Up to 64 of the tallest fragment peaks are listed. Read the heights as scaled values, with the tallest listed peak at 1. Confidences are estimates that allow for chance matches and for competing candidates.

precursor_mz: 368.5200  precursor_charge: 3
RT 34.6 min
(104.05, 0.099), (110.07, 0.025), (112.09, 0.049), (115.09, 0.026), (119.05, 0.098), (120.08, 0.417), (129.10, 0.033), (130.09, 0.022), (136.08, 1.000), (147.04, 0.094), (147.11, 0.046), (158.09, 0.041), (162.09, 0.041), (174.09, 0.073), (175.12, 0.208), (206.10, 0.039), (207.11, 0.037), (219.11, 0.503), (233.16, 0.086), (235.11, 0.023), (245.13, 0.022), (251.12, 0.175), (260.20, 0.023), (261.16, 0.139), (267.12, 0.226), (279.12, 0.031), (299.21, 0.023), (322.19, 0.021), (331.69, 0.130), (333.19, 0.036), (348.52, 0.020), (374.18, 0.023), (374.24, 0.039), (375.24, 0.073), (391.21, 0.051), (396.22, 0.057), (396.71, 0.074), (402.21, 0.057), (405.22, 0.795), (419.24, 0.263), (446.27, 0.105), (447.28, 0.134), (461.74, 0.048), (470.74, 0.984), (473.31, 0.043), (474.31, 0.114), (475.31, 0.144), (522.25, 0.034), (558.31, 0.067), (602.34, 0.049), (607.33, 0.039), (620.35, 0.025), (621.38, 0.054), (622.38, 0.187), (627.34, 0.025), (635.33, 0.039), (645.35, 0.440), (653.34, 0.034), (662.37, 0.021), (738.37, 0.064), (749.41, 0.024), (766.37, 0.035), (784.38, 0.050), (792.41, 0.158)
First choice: YMFSRPFR
Certainty: 0.99
Alternatives: none
Mods: none; Molecular formula: C52H74N14O11S; Monoisotopic mass: 1102.5382 Da; Mass error: -0.0 ppm; Cleavages seen: 6 of 7; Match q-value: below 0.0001; Observed mass: 1102.538 Da; Residues the ladder does not order: S4-R5
Explained peaks:
104.05,immonium M
112.09,immonium R-NH3
120.08,immonium F
136.08,immonium Y
158.09,y1-NH3
175.12,y1
207.11,int. FS-CO
235.11,int. FS
245.13,int. PF
251.12,int. MF-CO
267.12,a2
279.12,int. MF
322.19,y2
331.69,y5++
391.21,int. FSR
396.22,y6-H2O++
396.71,y6-NH3++
402.21,y3-NH3
405.22,y6++
419.24,y3
461.74,y7-H2O++
470.74,y7++
522.25,int. MFSR
558.31,y4-NH3
645.35,y5-NH3
662.37,y5
792.41,y6-NH3

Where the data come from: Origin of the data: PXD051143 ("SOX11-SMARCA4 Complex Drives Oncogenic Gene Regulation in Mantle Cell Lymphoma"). The origin of the sample is Homo sapiens. Sample details: strain: JVM2; material: nuclear protein extract; genotype: BioID2-SOX11 fusion; treatment: doxycycline 0.1 ug/mL and biotin 50 uM; time: 24 h; extract: streptavidin pull-down of biotinylated proteins. Enzyme: trypsin. The spectra come from Orbitrap Fusion Lumos, and fragmentation was by HCD.